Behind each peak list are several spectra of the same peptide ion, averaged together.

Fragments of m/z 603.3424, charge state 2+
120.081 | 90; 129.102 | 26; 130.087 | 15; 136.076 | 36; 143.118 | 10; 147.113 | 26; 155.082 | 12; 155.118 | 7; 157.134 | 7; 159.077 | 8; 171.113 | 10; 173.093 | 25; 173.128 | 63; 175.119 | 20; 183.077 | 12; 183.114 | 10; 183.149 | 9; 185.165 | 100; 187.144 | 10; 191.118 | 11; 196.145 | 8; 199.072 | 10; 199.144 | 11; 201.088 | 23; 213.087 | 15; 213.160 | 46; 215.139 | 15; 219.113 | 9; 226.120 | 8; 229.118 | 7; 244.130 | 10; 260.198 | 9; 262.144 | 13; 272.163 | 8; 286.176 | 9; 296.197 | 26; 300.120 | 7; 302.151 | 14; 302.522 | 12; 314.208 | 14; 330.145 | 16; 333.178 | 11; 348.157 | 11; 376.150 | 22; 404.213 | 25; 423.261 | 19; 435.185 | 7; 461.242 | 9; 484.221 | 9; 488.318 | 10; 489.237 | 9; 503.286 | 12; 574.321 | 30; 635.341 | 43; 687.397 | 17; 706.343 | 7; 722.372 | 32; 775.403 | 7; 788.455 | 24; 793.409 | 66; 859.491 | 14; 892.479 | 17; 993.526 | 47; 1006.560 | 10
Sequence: LVTVASPDYLK (99%)
PTMs: none
Formula: C56H92N12O17
Calculated mass: 1204.6703 Da
Intensity explained: 49%
Ions assigned: 129.10 (y1-H2O), 130.09 (y1-NH3), 136.08 (Y immonium), 143.12 (internal-VA-CO), 147.11 (y1), 159.08 (internal-AS), 171.11 (internal-VA), 185.17 (a2), 213.09 (internal-PD), 213.16 (b2), 260.20 (y2), 272.16 (internal-TVA), 296.20 (b3-H2O), 300.12 (internal-SPD), 314.21 (b3), 376.15 (internal-PDY), 423.26 (y3), 489.24 (internal-PDYL), 635.34 (y5), 722.37 (y6), 775.40 (y7-H2O), 793.41 (y7), 892.48 (y8), 993.53 (y9)

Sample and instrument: The sample was obtained from Escherichia coli. Fragmented by HCD.